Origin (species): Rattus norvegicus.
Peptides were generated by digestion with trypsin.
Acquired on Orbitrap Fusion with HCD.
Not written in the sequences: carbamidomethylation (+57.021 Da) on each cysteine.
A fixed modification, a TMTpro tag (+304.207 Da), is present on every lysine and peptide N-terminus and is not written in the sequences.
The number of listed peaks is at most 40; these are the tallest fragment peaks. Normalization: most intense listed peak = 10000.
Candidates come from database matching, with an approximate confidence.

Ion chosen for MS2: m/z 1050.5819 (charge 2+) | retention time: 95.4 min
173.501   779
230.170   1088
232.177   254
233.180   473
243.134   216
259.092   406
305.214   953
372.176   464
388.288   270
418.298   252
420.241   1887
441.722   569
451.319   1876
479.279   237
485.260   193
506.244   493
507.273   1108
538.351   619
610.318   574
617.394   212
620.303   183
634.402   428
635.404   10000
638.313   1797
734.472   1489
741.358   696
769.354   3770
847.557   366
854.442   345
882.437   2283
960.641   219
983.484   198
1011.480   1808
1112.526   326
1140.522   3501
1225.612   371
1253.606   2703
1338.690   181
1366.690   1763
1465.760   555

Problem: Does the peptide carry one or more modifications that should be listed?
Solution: No, none.

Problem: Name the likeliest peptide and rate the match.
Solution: DSMMIEELLVPSK
Reliability: 99%
Next best: none in contention

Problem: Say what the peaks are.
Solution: 243.134 IE internal | 259.092 EE internal | 305.214 tag ion | 372.176 IEE internal | 420.241 b1 | 451.319 y1 | 479.279 a2 | 485.260 IEEL internal | 507.273 b2 | 538.351 y2 | 610.318 a3 | 617.394 y3-H2O | 620.303 b3-H2O | 635.404 y3 | 638.313 b3 | 734.472 y4 | 741.358 a4 | 769.354 b4 | 847.557 y5 | 854.442 a5 | 882.437 b5 | 960.641 y6 | 983.484 a6 | 1011.480 b6 | 1112.526 a7 | 1140.522 b7 | 1225.612 a8 | 1253.606 b8 | 1338.690 a9 | 1366.690 b9 | 1465.760 b10

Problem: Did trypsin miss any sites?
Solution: Missed cleavages: none.

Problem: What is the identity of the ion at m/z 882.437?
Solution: The ion observed at m/z 882.437 is b5. It represents the first 5 residues (DSMMI), charge 1+.

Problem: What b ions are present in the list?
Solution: b1, b2, b3, b4, b5, b6, b7, b8, b9 and b10.